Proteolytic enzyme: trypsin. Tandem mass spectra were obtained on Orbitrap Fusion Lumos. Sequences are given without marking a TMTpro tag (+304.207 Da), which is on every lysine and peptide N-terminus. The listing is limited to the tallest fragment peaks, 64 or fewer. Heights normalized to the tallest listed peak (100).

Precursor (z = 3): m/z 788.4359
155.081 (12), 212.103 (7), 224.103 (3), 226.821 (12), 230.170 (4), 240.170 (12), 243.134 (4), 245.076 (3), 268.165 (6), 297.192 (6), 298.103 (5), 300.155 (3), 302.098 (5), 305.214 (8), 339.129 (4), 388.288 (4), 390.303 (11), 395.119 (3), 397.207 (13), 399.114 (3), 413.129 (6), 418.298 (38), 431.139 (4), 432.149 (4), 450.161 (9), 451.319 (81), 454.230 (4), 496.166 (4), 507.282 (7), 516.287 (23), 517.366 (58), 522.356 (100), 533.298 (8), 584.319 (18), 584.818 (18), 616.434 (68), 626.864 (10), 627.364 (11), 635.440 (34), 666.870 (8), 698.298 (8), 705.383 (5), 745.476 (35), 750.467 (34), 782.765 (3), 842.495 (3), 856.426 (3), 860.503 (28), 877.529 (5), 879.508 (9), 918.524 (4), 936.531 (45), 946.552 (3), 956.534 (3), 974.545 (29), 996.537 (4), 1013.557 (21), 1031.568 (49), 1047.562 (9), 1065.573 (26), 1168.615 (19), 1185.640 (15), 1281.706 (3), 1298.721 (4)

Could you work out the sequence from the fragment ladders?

The neutral mass calculated from the precursor m/z 788.4359 and charge 3+ is 2362.286 Da.

y series, C-terminal residue first, counted from water plus a proton (19.018):
y1 451.319: +432.301 = K(+304.21)
y2 522.356: +71.037 = A
y3 635.440: +113.084 = L/I
y4 750.467: +115.027 = D
y5 879.508: +129.041 = E
y6 936.531: +57.023 = G
y7 1065.573: +129.042 = E
Between the last y ion and the whole peptide (MH+): 1297.72 = an open gap

Starting from a proton (1.007), the b series reads from the N-terminus:
b1 418.298: +417.291 = L/I with the terminal +304.21
b2 517.366: +99.068 = V
b3 616.434: +99.068 = V
b4 745.476: +129.042 = E
b5 860.503: +115.027 = D
b6 974.545: +114.042 = N
b7 1031.568: +57.023 = G
b9 1185.640: +154.072 = tentatively G + P, order unknown
b10 1298.721: +113.081 = L/I

So far the sequence reads LVVEDNG<154.072>LEGEDLAK, with masses in place of the unread parts. Any L could be I.

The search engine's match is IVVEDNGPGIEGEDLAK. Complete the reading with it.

154.072 = PG (calculated 154.074)
Total: 2362.288 Da calculated, 2362.286 Da from the precursor.

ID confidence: 0.99
Peak identities: y2+ = 522.356 | y1+ = 451.319 | b3+ = 616.434 | b2+ = 517.366 | b7+ = 1031.568 | y6+ = 936.531 | b1+ = 418.298 | b4+ = 745.476 | y3+ = 635.440 | y4+ = 750.467 | b6+ = 974.545 | b5+ = 860.503 | y7+ = 1065.573 | b7-H2O+ = 1013.557 | b9-NH3+ = 1168.615 | b9+ = 1185.640 | internal-PGIE = 397.207 | internal-GP = 155.081 | a1+ = 390.303 | y7-H2O+ = 1047.562 | y5+ = 879.508 | tag ion = 305.214 | y10++ = 666.870 | internal-GPG = 212.103 | internal-PGI = 268.165 | internal-GED = 302.098 | y6-H2O+ = 918.524 | internal-EGED = 431.139 | b10+ = 1298.721 | internal-IE = 243.134 | internal-PGIEG = 454.230 | parent-NH3+++ = 782.765 | internal-ED = 245.076 | a6+ = 946.552 | internal-GIE = 300.155 | b5-H2O+ = 842.495 | b10-NH3+ = 1281.706 | b6-H2O+ = 956.534